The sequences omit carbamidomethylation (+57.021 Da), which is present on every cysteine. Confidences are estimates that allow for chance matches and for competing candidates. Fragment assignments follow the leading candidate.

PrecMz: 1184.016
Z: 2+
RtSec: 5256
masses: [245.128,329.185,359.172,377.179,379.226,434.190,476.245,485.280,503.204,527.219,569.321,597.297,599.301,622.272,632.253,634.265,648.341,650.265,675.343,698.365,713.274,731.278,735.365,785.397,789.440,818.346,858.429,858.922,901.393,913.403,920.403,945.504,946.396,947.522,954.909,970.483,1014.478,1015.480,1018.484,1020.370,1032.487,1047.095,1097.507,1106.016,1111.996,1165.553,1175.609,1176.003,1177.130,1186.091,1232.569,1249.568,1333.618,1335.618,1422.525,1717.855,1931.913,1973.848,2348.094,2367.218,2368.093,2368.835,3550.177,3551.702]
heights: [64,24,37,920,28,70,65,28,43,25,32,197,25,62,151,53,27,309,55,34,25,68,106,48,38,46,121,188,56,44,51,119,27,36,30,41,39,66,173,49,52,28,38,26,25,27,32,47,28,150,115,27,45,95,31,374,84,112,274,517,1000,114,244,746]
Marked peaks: 359.172 is y3-H2O | 377.179 is y3 | 476.245 is y4 | 648.341 is y6 | 713.274 is b7-H2O | 731.278 is b7 | 735.365 is y7 | 945.504 is y9 | 1020.370 is b10 | 1422.525 is b13 | 1973.848 is b19-NH3
Leading candidate: DSLDDGQSSDWSEPISATVPFN, high
PTMs: none
Molecular formula: C101H147N25O41
Theoretical neutral mass: 2366.0186 Da
Matched intensity: 20%
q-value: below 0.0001
Order taken from the database: D1-Q7, S8-D10, W11-E13, P14-I15, A17-T18, P20-N22

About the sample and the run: Digestion was done with trypsin. Instrument of acquisition: timsTOF Pro.